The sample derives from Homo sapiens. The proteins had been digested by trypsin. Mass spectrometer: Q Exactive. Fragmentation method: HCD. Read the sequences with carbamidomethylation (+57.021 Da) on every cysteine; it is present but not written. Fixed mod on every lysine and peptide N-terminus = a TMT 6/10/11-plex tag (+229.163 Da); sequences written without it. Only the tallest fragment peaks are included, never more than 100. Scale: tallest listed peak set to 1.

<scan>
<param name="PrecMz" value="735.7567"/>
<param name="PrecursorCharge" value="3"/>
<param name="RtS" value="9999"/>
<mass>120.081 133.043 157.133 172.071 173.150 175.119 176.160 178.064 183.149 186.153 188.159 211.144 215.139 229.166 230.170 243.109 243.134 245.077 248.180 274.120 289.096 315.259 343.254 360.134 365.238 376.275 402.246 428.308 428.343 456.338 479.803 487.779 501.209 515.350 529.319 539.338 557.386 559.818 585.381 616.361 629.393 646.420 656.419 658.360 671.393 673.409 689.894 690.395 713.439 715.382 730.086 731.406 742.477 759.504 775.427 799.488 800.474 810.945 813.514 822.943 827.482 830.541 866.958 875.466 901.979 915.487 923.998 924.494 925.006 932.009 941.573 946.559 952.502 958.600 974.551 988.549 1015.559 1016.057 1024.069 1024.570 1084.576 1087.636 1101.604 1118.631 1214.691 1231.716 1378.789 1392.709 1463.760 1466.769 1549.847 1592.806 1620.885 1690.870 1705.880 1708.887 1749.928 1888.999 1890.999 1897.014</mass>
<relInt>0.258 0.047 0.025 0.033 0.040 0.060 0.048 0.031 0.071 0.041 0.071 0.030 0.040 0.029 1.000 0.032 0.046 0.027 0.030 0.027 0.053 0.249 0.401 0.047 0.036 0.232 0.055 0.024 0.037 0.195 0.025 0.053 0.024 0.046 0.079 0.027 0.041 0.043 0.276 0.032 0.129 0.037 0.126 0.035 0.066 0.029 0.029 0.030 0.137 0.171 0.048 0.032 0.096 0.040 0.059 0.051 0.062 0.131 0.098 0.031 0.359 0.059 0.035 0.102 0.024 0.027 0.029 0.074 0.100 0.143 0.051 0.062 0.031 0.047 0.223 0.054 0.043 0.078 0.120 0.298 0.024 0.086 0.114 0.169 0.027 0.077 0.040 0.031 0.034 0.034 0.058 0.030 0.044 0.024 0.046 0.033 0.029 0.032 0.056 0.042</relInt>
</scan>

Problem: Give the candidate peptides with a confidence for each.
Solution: {"LLEAGNFICQALNRK": 0.99}

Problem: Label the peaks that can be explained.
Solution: {"tag ion": 230.170, "b1+": 343.254, "b6+": 827.482, "b3+": 585.381, "Imm-F": 120.081, "a1+": 315.259, "y1+": 376.275, "b7+": 974.551, "b2+": 456.338, "y7+": 1118.631, "y14++": 932.009, "b5+": 713.439, "y12++": 810.945, "y3-NH3+": 629.393, "b4+": 656.419, "y7-NH3+": 1101.604, "y13++": 875.466, "y5-NH3+": 813.514, "y4-NH3+": 742.477, "b8+": 1087.636, "y8+": 1231.716, "a7+": 946.559, "y5+": 830.541, "y11++": 775.427, "y11+": 1549.847, "CQ internal": 289.096, "a6+": 799.488, "y6-NH3+": 941.573, "parent-NH3+++": 730.086, "Imm-C(cam)": 133.043, "CQA internal": 360.134, "y6+": 958.600, "LE internal": 243.134, "y2-NH3+": 515.350, "y12+": 1620.885, "y7++": 559.818, "a3+": 557.386, "y9+": 1378.789, "y4+": 759.504, "LE-CO internal": 215.139, "y3+": 646.420, "a2+": 428.343, "y13-NH3++": 866.958, "GN internal": 172.071, "y8++": 616.361, "AGN internal": 243.109, "y9++ iso1": 690.395, "y13+": 1749.928, "y9++": 689.894, "y8-NH3+": 1214.691, "IC internal": 274.120, "y6++": 479.803}